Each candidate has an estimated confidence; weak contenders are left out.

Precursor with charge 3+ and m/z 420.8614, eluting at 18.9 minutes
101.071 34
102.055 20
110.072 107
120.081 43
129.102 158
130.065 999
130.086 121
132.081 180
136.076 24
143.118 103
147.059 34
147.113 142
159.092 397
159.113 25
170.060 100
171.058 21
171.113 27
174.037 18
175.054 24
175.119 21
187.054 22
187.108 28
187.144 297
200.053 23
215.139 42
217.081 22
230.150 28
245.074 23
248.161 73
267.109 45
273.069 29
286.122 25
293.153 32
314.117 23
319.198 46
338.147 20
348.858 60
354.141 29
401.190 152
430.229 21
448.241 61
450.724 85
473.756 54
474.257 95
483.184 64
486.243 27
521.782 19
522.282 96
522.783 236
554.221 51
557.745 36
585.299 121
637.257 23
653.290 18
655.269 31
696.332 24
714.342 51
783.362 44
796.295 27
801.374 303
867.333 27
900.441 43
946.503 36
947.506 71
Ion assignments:
- 147.113: y(1) +K
- 248.161: y(2) +T
- 319.198: y(3) +A
- 448.241: y(4) +E
- 585.299: y(5) +H
- 293.153: y(5)^2
- 714.342: y(6) +E
- 801.374: y(7) +S
- 401.190: y(7)^2
- 900.441: y(8) +V
- 450.724: y(8)^2
- 486.243: y(9)^2 +A
- 129.102: y(1)-18
- 130.086: y(1)-17
- 230.150: y(2)-18
- 430.229: y(4)-18
- 696.332: y(6)-18
- 783.362: y(7)-18
- 338.147: int HEA
- 354.141: int SEH
- 483.184: int SEHE
- 102.055: E immonium
- 110.072: H immonium
- 159.092: W immonium
Candidate: WCAVSEHEATK
Confidence: 0.99
Mods: none; Molecular formula: C54H81N15O18S; Monoisotopic mass: 1259.5605 Da; Explained intensity: 41%; Bond coverage: 9 of 10; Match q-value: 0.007; From protein: Serotransferrin (TF, P02787); Measured neutral mass: 1259.562 Da

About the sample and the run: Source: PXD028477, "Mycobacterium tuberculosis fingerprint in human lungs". The study covers Homo sapiens and Mycobacterium tuberculosis H37Rv. Conditions of this sample: material: exhaled breath condensate; extract: total protein, trypsin digest. The protease here was trypsin. Acquisition was done on Q Exactive HF-X.